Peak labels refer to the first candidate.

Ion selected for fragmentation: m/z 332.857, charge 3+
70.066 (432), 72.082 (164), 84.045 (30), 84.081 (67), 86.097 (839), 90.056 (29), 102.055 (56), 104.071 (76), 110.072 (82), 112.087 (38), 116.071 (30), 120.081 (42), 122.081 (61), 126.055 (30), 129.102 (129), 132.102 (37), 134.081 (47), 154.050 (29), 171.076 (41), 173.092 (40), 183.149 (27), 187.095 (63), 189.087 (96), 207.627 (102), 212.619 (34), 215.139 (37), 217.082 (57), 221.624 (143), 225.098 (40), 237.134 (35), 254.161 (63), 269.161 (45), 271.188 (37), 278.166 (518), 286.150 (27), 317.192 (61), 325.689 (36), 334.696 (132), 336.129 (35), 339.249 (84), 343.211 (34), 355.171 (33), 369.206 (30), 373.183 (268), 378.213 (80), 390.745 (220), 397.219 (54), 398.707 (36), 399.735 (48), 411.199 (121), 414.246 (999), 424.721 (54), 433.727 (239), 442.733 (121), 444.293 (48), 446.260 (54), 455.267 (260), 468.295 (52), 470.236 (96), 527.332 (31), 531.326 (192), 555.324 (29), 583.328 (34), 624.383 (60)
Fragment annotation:
mz,ion
70.07,Imm-P
84.05,Imm-E-18
86.10,Imm-L/I
90.06,y1
102.06,Imm-E
112.09,Imm-R-17
187.10,b3^2
189.09,a2
207.63,y4^2
217.08,b2
254.16,int RP
286.15,int ER
317.19,y3
355.17,b3-18
373.18,b3
390.75,y7^2
397.22,y4-17
414.25,y4
446.26,y8-18^2
455.27,y8^2
470.24,b4
527.33,y5
624.38,y6
Top hit: SERPLPRAA [near certain, 99%]
Mods: none; Elemental formula: C42H73N15O13; Matched intensity: 55%; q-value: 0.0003; Taxon: Homo sapiens; Neutral mass: 995.549 Da; Order taken from the database: R7-A8

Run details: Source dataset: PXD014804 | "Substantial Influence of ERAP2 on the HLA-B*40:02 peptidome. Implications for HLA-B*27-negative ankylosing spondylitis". Organism: Homo sapiens. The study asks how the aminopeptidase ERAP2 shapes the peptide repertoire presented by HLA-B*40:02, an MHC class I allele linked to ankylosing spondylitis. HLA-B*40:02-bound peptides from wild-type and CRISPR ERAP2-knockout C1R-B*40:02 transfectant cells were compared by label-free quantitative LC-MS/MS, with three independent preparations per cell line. Sample conditions: strain: HMy2.C1R transfected with HLA-B*40:02; material: B lymphoblastoid cells; extract: HLA class I-bound peptides (W6/32 immunoaffinity, acid elution). Measurement was carried out with no protease digestion. Measured on Q Exactive (HCD).